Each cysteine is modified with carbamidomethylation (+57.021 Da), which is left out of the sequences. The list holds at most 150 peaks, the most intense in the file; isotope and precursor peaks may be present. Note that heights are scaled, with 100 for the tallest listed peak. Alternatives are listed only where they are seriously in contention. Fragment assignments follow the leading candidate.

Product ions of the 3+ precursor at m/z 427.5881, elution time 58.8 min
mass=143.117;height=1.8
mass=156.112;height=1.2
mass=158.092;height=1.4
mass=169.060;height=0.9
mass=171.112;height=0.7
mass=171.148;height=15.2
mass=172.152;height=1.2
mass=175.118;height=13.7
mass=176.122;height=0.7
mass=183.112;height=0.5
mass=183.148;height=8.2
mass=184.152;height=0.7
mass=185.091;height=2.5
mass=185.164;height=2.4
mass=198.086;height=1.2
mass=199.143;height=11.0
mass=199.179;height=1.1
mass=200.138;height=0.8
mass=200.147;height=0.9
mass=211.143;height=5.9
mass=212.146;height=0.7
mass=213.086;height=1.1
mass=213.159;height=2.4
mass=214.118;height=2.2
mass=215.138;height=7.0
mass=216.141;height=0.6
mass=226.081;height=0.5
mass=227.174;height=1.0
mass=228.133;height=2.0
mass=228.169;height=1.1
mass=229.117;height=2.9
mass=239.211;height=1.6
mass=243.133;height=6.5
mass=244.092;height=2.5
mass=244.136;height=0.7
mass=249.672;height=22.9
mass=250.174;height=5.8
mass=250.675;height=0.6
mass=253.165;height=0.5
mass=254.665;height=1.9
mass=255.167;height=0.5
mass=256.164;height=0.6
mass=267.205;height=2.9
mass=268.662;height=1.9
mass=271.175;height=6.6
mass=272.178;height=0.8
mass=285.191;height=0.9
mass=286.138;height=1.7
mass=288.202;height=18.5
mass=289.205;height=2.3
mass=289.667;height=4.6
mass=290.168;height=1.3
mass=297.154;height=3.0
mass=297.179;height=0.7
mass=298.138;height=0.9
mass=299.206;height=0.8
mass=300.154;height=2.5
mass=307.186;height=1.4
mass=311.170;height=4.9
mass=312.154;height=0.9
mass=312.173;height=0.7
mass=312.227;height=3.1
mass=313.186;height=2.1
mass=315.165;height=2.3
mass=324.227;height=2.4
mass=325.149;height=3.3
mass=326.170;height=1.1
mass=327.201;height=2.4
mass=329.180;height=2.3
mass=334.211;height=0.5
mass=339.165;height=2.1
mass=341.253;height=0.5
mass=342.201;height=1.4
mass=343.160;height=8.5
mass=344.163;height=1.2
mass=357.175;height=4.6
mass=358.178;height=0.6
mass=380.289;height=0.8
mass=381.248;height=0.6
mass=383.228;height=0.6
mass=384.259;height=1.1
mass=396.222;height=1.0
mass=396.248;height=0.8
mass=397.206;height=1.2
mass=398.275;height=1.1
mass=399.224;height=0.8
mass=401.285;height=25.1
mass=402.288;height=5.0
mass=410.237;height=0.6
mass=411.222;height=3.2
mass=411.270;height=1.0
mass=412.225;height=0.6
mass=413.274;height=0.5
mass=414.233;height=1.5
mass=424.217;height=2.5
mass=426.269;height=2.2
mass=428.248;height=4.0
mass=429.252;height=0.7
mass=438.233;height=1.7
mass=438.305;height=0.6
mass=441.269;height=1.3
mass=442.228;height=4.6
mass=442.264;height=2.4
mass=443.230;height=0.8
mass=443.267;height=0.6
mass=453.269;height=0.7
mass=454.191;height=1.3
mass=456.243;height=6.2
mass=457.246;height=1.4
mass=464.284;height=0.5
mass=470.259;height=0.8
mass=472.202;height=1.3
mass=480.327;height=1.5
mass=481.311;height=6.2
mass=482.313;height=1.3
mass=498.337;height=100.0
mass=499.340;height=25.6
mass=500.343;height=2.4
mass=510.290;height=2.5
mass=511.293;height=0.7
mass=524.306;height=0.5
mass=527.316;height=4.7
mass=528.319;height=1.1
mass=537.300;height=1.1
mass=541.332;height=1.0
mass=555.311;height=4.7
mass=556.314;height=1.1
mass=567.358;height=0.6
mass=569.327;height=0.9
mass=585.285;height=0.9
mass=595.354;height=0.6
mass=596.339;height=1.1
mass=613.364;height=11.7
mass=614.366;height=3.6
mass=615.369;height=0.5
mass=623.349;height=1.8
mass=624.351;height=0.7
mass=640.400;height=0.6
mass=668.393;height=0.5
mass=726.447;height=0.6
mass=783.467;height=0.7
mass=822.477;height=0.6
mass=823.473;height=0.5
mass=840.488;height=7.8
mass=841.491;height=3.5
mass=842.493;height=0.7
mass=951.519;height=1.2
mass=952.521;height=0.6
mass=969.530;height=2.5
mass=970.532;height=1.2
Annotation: [(143.12, "int GI-CO"), (158.09, "y1-NH3"), (171.11, "int GI"), (171.15, "a2"), (172.15, "a2 13C"), (175.12, "y1"), (176.12, "y1 13C"), (183.15, "int PI-CO"), (184.15, "int PI-CO 13C"), (185.09, "int DP-CO"), (185.16, "int VL-CO"), (199.14, "b2"), (199.18, "int IL-CO"), (200.15, "b2 13C"), (211.14, "int PI"), (212.15, "int PI 13C"), (213.09, "int DP"), (213.16, "int VL"), (215.14, "int LE-CO"), (216.14, "int LE-CO 13C"), (226.08, "int EGG-H2O"), (227.17, "int IL"), (228.13, "int GGI"), (229.12, "int ID"), (243.13, "int LE"), (244.09, "int EGG"), (244.14, "int LE 13C"), (249.67, "y4++"), (250.17, "y4++ 13C"), (250.68, "y4++ 13C2"), (271.18, "y2-NH3"), (272.18, "y2-NH3 13C"), (286.14, "int GID"), (288.20, "y2"), (289.21, "y2 13C"), (300.15, "int LEG"), (307.19, "y5++"), (312.23, "b3"), (324.23, "int PIL"), (326.17, "int IDP"), (342.20, "int VLE"), (343.16, "int GGID"), (344.16, "int GGID 13C"), (357.18, "int LEGG"), (358.18, "int LEGG 13C"), (384.26, "y3-NH3"), (399.22, "int VLEG"), (401.29, "y3"), (402.29, "y3 13C"), (413.27, "a4"), (441.27, "b4"), (480.33, "y4-H2O"), (481.31, "y4-NH3"), (482.31, "y4-NH3 13C"), (498.34, "y4"), (499.34, "y4 13C"), (500.34, "y4 13C2"), (527.32, "a6"), (528.32, "a6 13C"), (537.30, "b6-H2O"), (555.31, "b6"), (556.31, "b6 13C"), (595.35, "y5-H2O"), (596.34, "y5-NH3"), (613.36, "y5"), (614.37, "y5 13C"), (615.37, "y5 13C2"), (640.40, "a7"), (668.39, "b7"), (726.45, "y6"), (783.47, "y7"), (822.48, "y8-H2O"), (840.49, "y8"), (841.49, "y8 13C"), (842.49, "y8 13C2"), (951.52, "y9-H2O"), (952.52, "y9-H2O 13C"), (969.53, "y9"), (970.53, "y9 13C")]
Best candidate: VVLEGGIDPILR (99%)
Modified residues: none | Chemical formula: C58H101N15O17 | Calculated monoisotopic mass: 1279.7500 Da | Share of listed intensity explained: 79% | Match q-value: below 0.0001 | Taxon: Mus musculus | Order taken from the database: none

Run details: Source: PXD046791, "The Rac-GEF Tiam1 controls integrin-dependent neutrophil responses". The specimen is from Mus musculus. Digested with trypsin. Instrument and fragmentation method: Orbitrap Fusion Lumos, HCD.